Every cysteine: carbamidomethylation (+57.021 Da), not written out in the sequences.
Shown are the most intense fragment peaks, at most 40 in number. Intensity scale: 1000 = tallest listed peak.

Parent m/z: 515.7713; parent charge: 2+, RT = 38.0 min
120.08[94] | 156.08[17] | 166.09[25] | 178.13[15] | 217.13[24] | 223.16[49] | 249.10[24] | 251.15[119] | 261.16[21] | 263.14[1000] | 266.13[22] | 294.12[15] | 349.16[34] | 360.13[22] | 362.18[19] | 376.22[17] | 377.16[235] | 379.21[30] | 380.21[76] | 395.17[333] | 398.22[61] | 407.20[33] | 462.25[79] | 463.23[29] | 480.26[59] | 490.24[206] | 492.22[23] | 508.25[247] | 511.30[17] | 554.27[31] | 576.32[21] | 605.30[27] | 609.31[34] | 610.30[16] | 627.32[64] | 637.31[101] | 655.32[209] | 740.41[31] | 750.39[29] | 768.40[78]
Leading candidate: EQHLFLPF [almost certain]
Modified residues: none
Monoisotopic mass: 1029.5284 Da
Cleavages seen: 5 of 7
Measured neutral mass: 1029.528 Da
Peptide ends: one end was not made by the enzyme
Assignments:
120.08,Imm-F
166.09,y1
223.16,int HL-CO
251.15,int HL
261.16,int LF
263.14,y2
266.13,int QH
376.22,y3
377.16,b3-H2O
379.21,int QHL
395.17,b3
398.22,int HLF
480.26,a4
490.24,b4-H2O
508.25,b4
511.30,int HLFL
627.32,a5
637.31,b5-H2O
655.32,b5
740.41,a6
750.39,b6-H2O
768.40,b6

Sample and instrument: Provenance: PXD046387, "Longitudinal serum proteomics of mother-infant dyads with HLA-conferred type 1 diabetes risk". This sample is of Homo sapiens origin. Experimental condition: material: serum; clinical group: HLA-conferred type 1 diabetes risk. Digestion was done with trypsin. Instrument: Q Exactive HF; fragmentation: HCD.